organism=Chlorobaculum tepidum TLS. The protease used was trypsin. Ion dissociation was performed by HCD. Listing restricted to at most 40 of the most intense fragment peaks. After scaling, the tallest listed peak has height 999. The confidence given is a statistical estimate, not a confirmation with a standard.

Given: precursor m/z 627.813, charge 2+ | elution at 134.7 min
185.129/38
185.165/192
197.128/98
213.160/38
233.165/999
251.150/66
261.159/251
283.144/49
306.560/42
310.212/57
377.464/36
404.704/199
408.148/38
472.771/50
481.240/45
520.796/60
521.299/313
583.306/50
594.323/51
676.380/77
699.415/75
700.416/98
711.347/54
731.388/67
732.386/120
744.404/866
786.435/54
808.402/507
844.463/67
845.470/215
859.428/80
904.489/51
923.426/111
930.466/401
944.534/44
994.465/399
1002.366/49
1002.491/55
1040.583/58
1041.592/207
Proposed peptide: FIADPFM(ox)IER, 0.90
Formula: C58H87N13O16S
Calculated monoisotopic mass: 1253.6114 Da
Intensity explained: 61%
Backbone bonds with an ion: 4 of 9
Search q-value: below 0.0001
Protein match: Glucosamine inositolphosphorylceramide transferase 1 N-terminal domain-containing protein (CT0220, Q8KFV1)
Position in protein: 75-84
Precursor neutral mass: 1253.611 Da
Residues the ladder does not order: F1-I2, F6-R10
Fragment matches: 233.165 = a2; 261.159 = b2; 404.704 = y6++; 711.347 = y5; 744.404 = y6-CH4SO; 808.402 = y6; 859.428 = y7-CH4SO; 923.426 = y7; 930.466 = y8-CH4SO; 994.465 = y8